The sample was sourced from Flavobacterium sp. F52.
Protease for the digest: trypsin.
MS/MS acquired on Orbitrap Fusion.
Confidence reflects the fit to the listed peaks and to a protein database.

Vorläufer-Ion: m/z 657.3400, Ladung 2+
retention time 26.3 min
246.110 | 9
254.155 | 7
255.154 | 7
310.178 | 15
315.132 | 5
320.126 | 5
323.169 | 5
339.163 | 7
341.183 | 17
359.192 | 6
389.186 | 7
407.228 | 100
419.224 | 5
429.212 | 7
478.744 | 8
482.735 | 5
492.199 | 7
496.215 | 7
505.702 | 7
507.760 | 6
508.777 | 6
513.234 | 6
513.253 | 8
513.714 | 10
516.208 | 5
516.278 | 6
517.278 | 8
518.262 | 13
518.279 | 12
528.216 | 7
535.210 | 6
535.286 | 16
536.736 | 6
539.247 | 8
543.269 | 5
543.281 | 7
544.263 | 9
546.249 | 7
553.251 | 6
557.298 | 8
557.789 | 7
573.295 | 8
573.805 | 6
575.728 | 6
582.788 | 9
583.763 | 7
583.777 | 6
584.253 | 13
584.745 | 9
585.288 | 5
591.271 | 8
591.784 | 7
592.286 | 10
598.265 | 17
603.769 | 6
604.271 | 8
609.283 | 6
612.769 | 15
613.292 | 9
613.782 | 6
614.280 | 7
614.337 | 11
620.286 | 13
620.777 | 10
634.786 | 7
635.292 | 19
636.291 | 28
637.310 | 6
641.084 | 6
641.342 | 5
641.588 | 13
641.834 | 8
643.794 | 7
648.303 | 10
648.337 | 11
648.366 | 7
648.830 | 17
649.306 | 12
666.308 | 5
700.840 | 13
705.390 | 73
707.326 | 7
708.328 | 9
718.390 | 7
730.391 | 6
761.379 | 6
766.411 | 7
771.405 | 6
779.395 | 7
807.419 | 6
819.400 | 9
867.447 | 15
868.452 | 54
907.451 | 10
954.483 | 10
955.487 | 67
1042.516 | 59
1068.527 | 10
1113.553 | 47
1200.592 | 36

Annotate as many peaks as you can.
* 310.18 = y(2)
* 341.18 = b(4)-H2O
* 359.19 = b(4)
* 407.23 = y(3)
* 513.25 = y(9)-NH3(2+)
* 517.28 = y(4)-H2O
* 518.26 = y(4)-NH3
* 535.29 = y(4)
* 591.27 = b(6)-H2O
* 591.78 = y(11)-H2O(2+)
* 592.29 = y(11)-NH3(2+)
* 609.28 = b(6)
* 648.30 = b(7)-H2O
* 648.34 = precursor-H2O(2+)
* 648.37 = y(5)
* 648.83 = precursor-NH3(2+)
* 666.31 = b(7)
* 705.39 = y(6)
* 761.38 = b(8)-H2O
* 779.40 = b(8)
* 868.45 = y(7)
* 907.45 = b(9)
* 955.49 = y(8)
* 1042.52 = y(9)
* 1113.55 = y(10)
* 1200.59 = y(11)

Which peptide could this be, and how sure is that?
* LSASSYGLQPYK, 0.99